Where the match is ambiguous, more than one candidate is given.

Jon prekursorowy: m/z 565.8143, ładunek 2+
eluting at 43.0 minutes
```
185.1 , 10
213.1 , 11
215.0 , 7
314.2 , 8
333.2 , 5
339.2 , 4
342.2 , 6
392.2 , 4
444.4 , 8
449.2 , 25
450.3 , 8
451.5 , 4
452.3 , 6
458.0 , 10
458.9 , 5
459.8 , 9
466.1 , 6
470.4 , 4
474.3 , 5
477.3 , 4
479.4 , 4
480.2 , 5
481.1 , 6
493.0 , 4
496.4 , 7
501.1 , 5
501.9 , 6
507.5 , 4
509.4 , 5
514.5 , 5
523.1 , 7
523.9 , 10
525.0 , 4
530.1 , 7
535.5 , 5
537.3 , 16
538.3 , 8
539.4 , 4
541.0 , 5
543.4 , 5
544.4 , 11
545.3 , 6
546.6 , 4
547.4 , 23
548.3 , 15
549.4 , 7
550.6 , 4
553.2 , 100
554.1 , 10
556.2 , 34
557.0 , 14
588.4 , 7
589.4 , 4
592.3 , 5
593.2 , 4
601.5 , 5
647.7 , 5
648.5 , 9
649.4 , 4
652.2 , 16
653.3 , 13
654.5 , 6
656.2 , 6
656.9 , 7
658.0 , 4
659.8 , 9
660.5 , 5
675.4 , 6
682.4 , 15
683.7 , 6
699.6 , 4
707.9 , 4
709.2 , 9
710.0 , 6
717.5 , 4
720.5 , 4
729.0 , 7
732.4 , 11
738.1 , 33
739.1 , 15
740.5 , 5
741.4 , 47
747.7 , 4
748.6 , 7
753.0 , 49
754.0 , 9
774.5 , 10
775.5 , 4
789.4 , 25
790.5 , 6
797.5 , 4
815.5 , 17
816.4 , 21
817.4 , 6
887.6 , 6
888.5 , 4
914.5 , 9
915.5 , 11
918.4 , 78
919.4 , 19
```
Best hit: LVEGGILGNMK
Confidence: 0.99
Elemental formula: C49H87N13O15S | Precursor mass error: -2.2 ppm | Backbone bonds with an ion: 6 of 10 | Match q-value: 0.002
Matched peaks: [(185.1, "a2"), (213.1, "b2"), (314.2, "a3"), (342.2, "b3"), (392.2, "y3"), (449.2, "y4"), (450.3, "y4 M+1"), (459.8, "y9++"), (675.4, "y6"), (682.4, "b7"), (732.4, "y7"), (789.4, "y8"), (790.5, "y8 M+1"), (918.4, "y9"), (919.4, "y9 M+1")]

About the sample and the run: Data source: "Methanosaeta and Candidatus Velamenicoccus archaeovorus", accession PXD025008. The sample: run type: fraction series; organism: Methanosaeta and Candidatus Velamenicoccus archaeovorus (enrichment culture); material: cells; medium: methanogenic medium with limonene as carbon source; fraction: gel slice 02. The peptides come from proteins digested with trypsin. Run on LTQ Orbitrap Velos, fragmented with CID. Fragment masses are of low resolution, good to about 0.5 m/z.